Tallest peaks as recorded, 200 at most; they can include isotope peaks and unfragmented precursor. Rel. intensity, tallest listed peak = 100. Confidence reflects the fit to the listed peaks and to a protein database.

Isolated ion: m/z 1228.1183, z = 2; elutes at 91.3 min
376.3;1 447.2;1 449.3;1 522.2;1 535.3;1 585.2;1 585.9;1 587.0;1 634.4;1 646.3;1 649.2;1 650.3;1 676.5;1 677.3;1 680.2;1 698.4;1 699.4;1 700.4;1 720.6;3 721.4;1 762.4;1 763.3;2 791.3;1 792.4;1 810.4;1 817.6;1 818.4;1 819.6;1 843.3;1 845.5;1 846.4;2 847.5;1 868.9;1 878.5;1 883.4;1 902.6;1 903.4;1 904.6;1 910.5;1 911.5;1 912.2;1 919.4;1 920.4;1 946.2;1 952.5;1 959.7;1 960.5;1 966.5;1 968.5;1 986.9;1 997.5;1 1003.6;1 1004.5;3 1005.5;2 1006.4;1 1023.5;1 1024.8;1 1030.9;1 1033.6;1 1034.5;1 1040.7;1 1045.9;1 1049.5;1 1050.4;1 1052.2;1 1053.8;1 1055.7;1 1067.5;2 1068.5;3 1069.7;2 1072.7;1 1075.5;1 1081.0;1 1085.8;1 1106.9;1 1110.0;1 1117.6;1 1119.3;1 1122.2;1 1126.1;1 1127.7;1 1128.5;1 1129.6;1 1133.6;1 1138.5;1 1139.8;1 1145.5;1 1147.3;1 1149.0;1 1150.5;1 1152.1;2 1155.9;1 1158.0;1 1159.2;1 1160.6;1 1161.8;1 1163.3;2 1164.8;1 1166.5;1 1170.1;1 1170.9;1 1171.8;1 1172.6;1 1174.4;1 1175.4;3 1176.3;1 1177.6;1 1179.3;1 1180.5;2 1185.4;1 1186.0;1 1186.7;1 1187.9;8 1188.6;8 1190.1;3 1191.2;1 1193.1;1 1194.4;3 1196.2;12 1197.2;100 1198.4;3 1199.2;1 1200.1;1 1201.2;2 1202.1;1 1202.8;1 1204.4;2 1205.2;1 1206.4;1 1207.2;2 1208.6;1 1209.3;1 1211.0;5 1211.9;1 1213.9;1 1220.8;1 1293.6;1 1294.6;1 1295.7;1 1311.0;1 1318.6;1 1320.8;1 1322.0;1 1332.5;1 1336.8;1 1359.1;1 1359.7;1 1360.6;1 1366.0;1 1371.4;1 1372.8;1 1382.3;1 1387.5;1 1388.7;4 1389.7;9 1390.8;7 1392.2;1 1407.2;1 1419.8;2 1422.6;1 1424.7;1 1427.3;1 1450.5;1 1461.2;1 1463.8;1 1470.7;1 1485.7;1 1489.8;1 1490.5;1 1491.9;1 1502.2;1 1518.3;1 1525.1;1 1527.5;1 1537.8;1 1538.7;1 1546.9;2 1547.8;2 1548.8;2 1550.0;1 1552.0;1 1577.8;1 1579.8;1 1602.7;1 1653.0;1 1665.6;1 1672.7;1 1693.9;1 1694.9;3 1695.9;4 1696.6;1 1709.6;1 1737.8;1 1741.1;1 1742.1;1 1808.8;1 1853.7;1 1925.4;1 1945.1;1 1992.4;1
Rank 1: [+229.1629]-M[+15.9949]ASNIFGTPEENQASWAK[+229.1629]
Estimated confidence: highly likely, 90%
Elemental formula: C102[13C]8H169N25[15N]2O34S; Monoisotopic mass: 2454.2255 Da; Error: -1.4 ppm; From protein: Jupiter microtubule associated homolog 1 (JPT1, Q9UK76); Taxon: Homo sapiens
Matched peaks: 720.6 -> y4, 721.4 -> y4+i, 1004.5 -> y16^2, 1388.7 -> y10

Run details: Biological source: Homo sapiens. The peptides result from digestion with trypsin. Instrument: Orbitrap Fusion Lumos (fragmentation by CID). Expect fragment mass errors of up to 0.5 m/z.